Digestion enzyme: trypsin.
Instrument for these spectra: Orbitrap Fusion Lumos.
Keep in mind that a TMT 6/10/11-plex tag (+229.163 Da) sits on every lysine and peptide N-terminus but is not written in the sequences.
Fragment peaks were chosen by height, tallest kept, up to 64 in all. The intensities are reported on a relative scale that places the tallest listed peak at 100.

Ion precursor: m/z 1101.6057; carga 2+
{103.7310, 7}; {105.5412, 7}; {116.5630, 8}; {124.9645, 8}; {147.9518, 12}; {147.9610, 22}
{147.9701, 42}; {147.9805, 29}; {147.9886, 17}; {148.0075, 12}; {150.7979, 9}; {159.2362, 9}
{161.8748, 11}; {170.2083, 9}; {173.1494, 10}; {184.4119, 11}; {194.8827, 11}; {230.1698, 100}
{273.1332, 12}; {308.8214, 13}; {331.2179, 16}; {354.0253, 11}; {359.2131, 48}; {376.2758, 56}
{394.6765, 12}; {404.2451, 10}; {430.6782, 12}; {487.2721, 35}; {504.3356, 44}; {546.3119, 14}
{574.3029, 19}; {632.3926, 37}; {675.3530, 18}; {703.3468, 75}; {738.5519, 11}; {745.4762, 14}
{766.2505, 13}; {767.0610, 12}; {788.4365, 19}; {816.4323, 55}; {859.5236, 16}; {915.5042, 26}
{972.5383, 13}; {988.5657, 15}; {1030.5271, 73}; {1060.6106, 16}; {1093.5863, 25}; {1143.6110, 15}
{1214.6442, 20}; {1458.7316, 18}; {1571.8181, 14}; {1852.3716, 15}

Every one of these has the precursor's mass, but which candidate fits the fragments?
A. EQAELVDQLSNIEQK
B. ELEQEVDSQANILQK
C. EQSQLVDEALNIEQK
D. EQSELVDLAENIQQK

Choose D, EQSELVDLAENIQQK. b and y ions matched to peaks: 5 for A, 3 for B, 5 for C and 15 for D.

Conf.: confident
Marked peaks:
intact tag	230.1698
a1	331.2179
b1	359.2131
y1	376.2758
b2	487.2721
y2	504.3356
a3	546.3119
b3	574.3029
y3	632.3926
a4	675.3530
b4	703.3468
y4	745.4762
a5	788.4365
b5	816.4323
y5	859.5236
b6	915.5042
y6	988.5657
b7	1030.5271
b8	1143.6110
b9	1214.6442